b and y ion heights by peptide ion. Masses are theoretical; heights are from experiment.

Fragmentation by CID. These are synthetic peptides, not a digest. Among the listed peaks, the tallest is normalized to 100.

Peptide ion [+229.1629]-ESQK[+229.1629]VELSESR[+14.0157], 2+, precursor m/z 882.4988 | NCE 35
703.396;100(y10++) 1488.831;50(b9) 1159.672;47(b6) 744.919;42(b9++) 605.325;39(y5)
788.435;31(b10++) 833.436;26(y7) 580.340;22(b6++) 680.398;19(b8++) 1405.785;18(y10)
734.368;17(y6) 1030.630;17(b5) 931.561;16(b4) 636.882;15(b7++) 276.167;14(y2)
1272.756;13(b7) 1575.863;12(b10) 359.213;11(b1) 1190.694;9(y8) 574.303;8(b3)
492.241;7(y4) 595.851;7(y8++) 1359.788;7(b8) 659.880;6(y9++) 446.245;5(b2)
1318.753;4(y9) 405.209;3(y3) 515.818;3(b5++)

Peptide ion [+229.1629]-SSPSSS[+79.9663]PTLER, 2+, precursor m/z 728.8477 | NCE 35
615.346;100(y5) 404.234;13(b2) 588.319;12(b4) 304.162;6(y2) 675.351;6(b5)
1282.577;6(b10) 317.202;5(b1) 956.408;5(y8) 1053.461;5(y9) 417.246;4(y3)
501.287;3(b3) 570.750;3(y10++) 842.349;3(b6) 782.344;2(y6) 1153.534;2(b9)
518.293;1(y4) 527.234;1(y9++) 869.376;1(y7) 1140.493;1(y10)

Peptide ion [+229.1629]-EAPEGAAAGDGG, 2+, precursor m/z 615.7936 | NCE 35
784.404;100(b6) 855.441;84(b7) 926.478;66(b8) 575.242;46(y8) 447.183;37(y6)
430.250;26(b2) 376.146;25(y5) 801.337;20(y10) 656.345;19(b4) 518.221;14(y7)
983.500;14(b9) 305.109;13(y4) 359.213;12(b1) 527.303;10(b3) 713.367;8(b5)
248.088;6(y3) 872.374;5(y11) 1098.526;4(b10) 704.285;1(y9)

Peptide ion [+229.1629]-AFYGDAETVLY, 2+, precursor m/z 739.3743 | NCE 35
1183.583;100(b9) 295.165;50(y2) 983.467;11(b7) 1084.515;11(b8)

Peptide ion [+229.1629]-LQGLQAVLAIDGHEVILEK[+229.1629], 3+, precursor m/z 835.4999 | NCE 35
887.507;100(b15++) 944.049;69(b16++) 731.486;68(y4) 618.402;61(y3) 959.597;43(y6)
939.582;34(b7) 376.276;33(y1) 505.318;33(y2) 1065.112;30(b18++) 837.972;28(b14++)
1000.591;28(b17++) 840.514;26(b6) 1123.704;25(b9) 1052.667;24(b8) 1351.815;24(b11)
1268.705;19(y9) 773.451;18(b13++) 769.477;17(b5) 1236.788;17(b10) 1408.836;17(b12)
1153.678;15(y8) 577.343;11(y8++) 528.334;10(b3) 548.832;10(y7++) 641.418;10(b4)
726.917;9(y11++) 1096.656;9(y7) 471.313;7(b2) 343.254;6(b1) 634.856;6(y9++)
783.459;6(y12++) 1081.623;6(y18++) 1381.789;6(y10) 1017.593;5(y17++) 691.398;4(y10++)
1452.826;4(y11) 1565.910;3(y12) 868.511;2(y14++) 932.541;2(y15++) 309.705;1(y3++)
366.247;1(y4++) 989.083;1(y16++)

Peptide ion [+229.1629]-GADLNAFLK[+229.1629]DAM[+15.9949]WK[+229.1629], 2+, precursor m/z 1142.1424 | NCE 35
1503.857;100(b10) 780.428;42(y4) 906.018;38(y11++) 1031.572;34(b8) 473.256;28(b3)
1811.029;23(y11) 1388.830;18(b9) 895.455;15(y5) 752.432;13(b10++) 376.276;12(y1)
562.355;12(y2) 771.420;12(b6) 918.488;12(b7) 1574.894;12(b11) 700.383;9(b5)
1512.865;9(y8) 1252.712;8(y6) 1908.009;8(b13) 963.532;7(y12++) 1365.797;7(y7)
1721.930;7(b12) 861.468;6(b12++) 954.508;6(b13++) 999.050;6(y13++) 586.340;5(b4)
1583.902;5(y9) 787.951;4(b11++) 849.476;4(y10++) 1697.945;4(y10) 358.229;3(b2)
756.936;3(y8++) 1926.056;3(y12) 683.402;2(y7++) 694.919;2(b9++) 709.390;2(y3)
792.455;2(y9++)

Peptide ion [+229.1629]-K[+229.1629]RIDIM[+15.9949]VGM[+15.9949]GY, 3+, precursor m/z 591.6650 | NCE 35
767.946;100(b9++) 486.324;83(b4++) 796.457;83(b10++) 694.428;75(b8++) 616.383;50(b6++)
665.918;50(b7++) 239.103;25(y2) 542.228;17(y5) 542.866;17(b5++) 386.138;8(y3)
802.347;8(y7)

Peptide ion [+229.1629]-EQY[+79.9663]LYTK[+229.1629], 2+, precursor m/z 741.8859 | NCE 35
376.276;100(y1) 1107.496;65(b6) 477.323;42(y2) 640.387;40(y3) 1006.448;38(b5)
359.213;37(b1) 487.271;36(b2) 843.385;27(b4) 753.471;22(y4) 996.500;20(y5)
730.301;16(b3) 1124.559;10(y6) 377.239;7(y4++)

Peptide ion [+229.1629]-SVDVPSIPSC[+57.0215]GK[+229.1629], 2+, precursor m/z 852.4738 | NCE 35
531.298;100(b3) 1074.582;81(y8) 777.413;78(y5) 630.366;41(b4) 1173.650;35(y9)
927.535;19(b7) 814.451;10(b6) 416.271;6(b2) 1288.677;6(y10) 317.202;5(b1)
433.297;5(y2) 890.497;5(y6) 977.529;5(y7) 593.328;4(y3) 680.360;3(y4)
376.276;2(y1) 727.419;2(b5) 1387.745;2(y11) 1328.672;1(b11)

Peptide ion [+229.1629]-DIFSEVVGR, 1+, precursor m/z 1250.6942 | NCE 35
906.504;100(y8) 920.493;28(b6) 821.424;25(b5) 1019.561;19(b7) 1076.583;12(b8)
793.420;7(y7) 605.350;6(b3) 430.277;5(y4) 692.382;5(b4) 458.281;3(b2)
559.320;1(y5) 646.352;1(y6)

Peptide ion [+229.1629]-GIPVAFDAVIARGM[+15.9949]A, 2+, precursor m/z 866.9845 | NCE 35
1333.693;100(y13) 929.529;86(b7) 400.276;71(b2) 804.440;71(y8) 822.461;71(b14++)
720.432;43(b12++) 287.192;29(b1) 596.397;14(b4) 667.434;14(b5) 814.502;14(b6)
1099.635;14(b9)

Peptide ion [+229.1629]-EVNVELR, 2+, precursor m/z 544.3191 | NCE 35
800.435;100(b5) 288.203;72(y2) 671.393;18(b4) 913.519;14(b6) 729.425;13(y6)
175.119;10(y1) 572.324;10(b3) 359.213;8(b1) 458.281;6(b2) 516.314;5(y4)
630.357;3(y5) 315.682;1(y5++) 417.246;1(y3)

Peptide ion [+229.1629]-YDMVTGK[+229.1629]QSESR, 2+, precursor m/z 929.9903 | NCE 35
676.364;100(y10++) 508.260;68(b2) 1351.720;52(y10) 1121.611;37(y8) 639.301;26(b3)
738.369;22(b4) 842.934;21(b11++) 1020.564;20(y7) 1597.830;20(b10) 799.418;17(b10++)
1466.747;16(y11) 896.439;14(b6) 1220.680;12(y9) 733.877;10(y11++) 1684.862;10(b11)
393.234;9(b1) 839.417;8(b5) 1253.696;7(b7) 734.897;6(b9++) 478.226;5(y4)
610.843;5(y9++) 1381.755;5(b8) 262.151;4(y2) 561.309;3(y8++) 606.284;3(y5)
627.352;3(b7++) 691.381;3(b8++) 963.542;3(y6) 1468.787;2(b9) 391.194;1(y3)